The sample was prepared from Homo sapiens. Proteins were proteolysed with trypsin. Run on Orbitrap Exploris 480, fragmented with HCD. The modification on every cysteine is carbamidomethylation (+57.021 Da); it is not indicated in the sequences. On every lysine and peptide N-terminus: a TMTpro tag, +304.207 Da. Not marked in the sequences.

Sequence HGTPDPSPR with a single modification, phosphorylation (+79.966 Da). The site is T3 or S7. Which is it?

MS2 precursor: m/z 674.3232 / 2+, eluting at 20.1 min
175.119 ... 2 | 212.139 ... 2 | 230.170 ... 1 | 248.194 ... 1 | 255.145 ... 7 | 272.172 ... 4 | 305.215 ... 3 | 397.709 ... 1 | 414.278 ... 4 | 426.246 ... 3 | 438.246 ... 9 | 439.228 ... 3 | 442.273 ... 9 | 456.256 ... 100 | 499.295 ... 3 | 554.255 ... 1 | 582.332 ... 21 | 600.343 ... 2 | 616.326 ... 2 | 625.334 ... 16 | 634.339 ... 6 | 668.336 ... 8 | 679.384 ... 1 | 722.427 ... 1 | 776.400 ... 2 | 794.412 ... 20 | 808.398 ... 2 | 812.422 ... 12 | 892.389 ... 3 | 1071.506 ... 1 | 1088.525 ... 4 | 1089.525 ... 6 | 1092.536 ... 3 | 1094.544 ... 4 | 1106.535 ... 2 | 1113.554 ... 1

Answer: T3 (HGT[+79.9663]PDPSPR). A modification at T3 accounts for y4+ at 456.256, y6+ at 668.336 and b5+ at 892.389, whereas one at S7 does not.

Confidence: 0.99
Annotated peaks: y4+ = 456.256, b3-H3PO4+ = 582.332, b5-H3PO4+ = 794.412, prec-H3PO4++ = 625.334, y4-H2O+ = 438.246, b1+ = 442.273, y6+ = 668.336, y2-NH3+ = 255.145, y2+ = 272.172, a1+ = 414.278, b5+ = 892.389, b2+ = 499.295, tag ion = 305.215, y4-NH3+ = 439.228, y1+ = 175.119, y8-H3PO4+ = 808.398, y5-NH3+ = 554.255, b5-H3PO4++ = 397.709, b4-H3PO4+ = 679.384